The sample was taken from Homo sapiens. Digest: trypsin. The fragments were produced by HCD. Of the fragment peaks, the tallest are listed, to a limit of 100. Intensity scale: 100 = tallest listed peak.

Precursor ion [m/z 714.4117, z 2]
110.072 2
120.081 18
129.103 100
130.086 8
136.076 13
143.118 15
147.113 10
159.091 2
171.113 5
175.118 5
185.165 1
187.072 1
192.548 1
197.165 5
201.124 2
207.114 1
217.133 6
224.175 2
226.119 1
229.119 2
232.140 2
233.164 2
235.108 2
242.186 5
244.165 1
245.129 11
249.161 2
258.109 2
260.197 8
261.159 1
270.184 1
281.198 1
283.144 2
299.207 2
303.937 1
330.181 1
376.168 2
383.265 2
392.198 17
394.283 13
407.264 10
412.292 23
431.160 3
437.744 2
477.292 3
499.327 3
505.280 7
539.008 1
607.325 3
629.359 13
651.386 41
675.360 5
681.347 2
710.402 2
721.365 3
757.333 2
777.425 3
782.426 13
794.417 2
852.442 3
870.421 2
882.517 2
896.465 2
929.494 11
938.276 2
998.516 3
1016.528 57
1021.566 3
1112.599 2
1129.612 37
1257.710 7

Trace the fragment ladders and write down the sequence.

The precursor, m/z 714.4117 with charge state 2+, has neutral mass 1426.809 Da.

y series, reading in from the C-terminus, initial value water plus a proton (19.018):
y1 147.113: +128.095 = K
y2 260.197: +113.084 = L/I
y3 407.264: +147.067 = F
y5 651.386: +244.122 = a gap, perhaps F + P, or L/I + M
y6 782.426: +131.040 = M
y7 929.494: +147.068 = F
y8 1016.528: +87.034 = S
y9 1129.612: +113.084 = L/I
y10 1257.710: +128.098 = K
Taking the last y ion from MH+ leaves 170.11 = a gap, perhaps A + V, or G + L/I

b fragments, read from the N-terminus, starting with one proton (1.007):
b2 171.113: +170.106 = a gap, perhaps A + V, or G + L/I
b3 299.207: +128.094 = K
b4 412.292: +113.085 = L/I
b5 499.327: +87.035 = S
b7 777.425: +278.098 = a gap, perhaps D + Y, or F + M

Reading, N- to C-terminus: [170.106]KLSFM[244.122]FLK (unresolved stretches are given as masses). Mass does not tell L from I, so L stands for either.

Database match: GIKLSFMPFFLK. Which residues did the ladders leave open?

GI weighs 170.106, for the gap of 170.106.
PF weighs 244.121, for the gap of 244.122.
The peptide's calculated mass is 1426.805 Da.

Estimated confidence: 0.99
Matched peaks: 120.081 -> imm(F), 129.103 -> y1-H2O, 130.086 -> y1-NH3, 143.118 -> a2, 147.113 -> y1, 171.113 -> b2, 201.124 -> internal LS, 207.114 -> internal SF-CO, 217.133 -> internal PF-CO, 233.164 -> internal FL-CO, 235.108 -> internal SF, 242.186 -> y2-H2O, 245.129 -> internal PF, 260.197 -> y2, 261.159 -> internal FL, 281.198 -> b3-H2O, 299.207 -> b3, 376.168 -> internal FMP, 392.198 -> internal PFF, 394.283 -> b4-H2O, 407.264 -> y3, 412.292 -> b4, 437.744 -> b8(2+), 499.327 -> b5, 505.280 -> internal PFFL, 629.359 -> y10(2+), 651.386 -> y5, 777.425 -> b7, 782.426 -> y6, 929.494 -> y7, 998.516 -> y8-H2O, 1016.528 -> y8, 1021.566 -> b9, 1112.599 -> y9-NH3, 1129.612 -> y9, 1257.710 -> y10